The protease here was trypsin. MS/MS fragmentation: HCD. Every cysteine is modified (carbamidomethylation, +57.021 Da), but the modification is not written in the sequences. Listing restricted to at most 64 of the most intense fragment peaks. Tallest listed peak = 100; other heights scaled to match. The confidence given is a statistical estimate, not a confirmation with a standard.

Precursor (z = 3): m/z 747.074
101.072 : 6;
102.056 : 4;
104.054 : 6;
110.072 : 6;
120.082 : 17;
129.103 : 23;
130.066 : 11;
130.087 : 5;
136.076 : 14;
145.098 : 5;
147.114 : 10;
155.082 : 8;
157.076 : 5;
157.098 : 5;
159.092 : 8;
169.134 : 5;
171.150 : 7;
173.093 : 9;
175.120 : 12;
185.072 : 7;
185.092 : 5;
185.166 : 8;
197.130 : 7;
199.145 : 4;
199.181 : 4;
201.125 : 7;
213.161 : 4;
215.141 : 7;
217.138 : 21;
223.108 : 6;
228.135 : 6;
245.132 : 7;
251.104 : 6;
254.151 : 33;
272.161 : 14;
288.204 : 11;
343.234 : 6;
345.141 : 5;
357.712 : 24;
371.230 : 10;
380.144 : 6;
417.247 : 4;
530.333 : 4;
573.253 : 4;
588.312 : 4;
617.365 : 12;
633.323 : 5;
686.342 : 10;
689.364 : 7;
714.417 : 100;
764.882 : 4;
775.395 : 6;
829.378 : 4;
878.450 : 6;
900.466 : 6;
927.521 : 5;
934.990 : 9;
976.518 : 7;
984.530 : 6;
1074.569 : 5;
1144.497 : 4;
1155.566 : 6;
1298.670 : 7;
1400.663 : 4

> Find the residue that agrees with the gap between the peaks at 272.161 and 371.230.
Gap of 99.069 observed, consistent with residue mass 99.068 for valine (V).

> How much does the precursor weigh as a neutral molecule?
The value is 2238.200 Da, the product of (m/z − 1.00728) and 3.

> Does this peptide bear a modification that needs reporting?
No modification to report.

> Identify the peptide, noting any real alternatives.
{"ATVVLNIKDENDNVPSIEIR": 0.99}

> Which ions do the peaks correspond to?
* 102.056 = E immonium
* 145.098 = a2+
* 155.082 = b2-H2O+
* 157.098 = internal-PS-CO
* 169.134 = internal-VP-CO
* 171.150 = internal-VV-CO
* 173.093 = b2+
* 175.120 = y1+
* 185.092 = internal-PS
* 185.166 = internal-VL-CO
* 197.130 = internal-VP
* 199.145 = internal-VV
* 201.125 = internal-TV
* 213.161 = internal-VL
* 228.135 = internal-LN
* 254.151 = b3-H2O+
* 272.161 = b3+
* 288.204 = y2+
* 343.234 = a4+
* 357.712 = y6++
* 371.230 = b4+
* 417.247 = y3+
* 530.333 = y4+
* 617.365 = y5+
* 714.417 = y6+
* 764.882 = y13++
* 878.450 = y15++
* 927.521 = y8+
* 934.990 = y16++
* 976.518 = b18++
* 984.530 = y17++
* 1400.663 = y12+

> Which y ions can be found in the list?
y1, y2, y3, y4, y5, y6, y8, y12, y13, y15, y16 and y17.

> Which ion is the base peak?
m/z 714.417 is y6+: the last 6 residues (PSIEIR), charge 1+.

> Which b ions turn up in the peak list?
b2, b3, b4 and b18.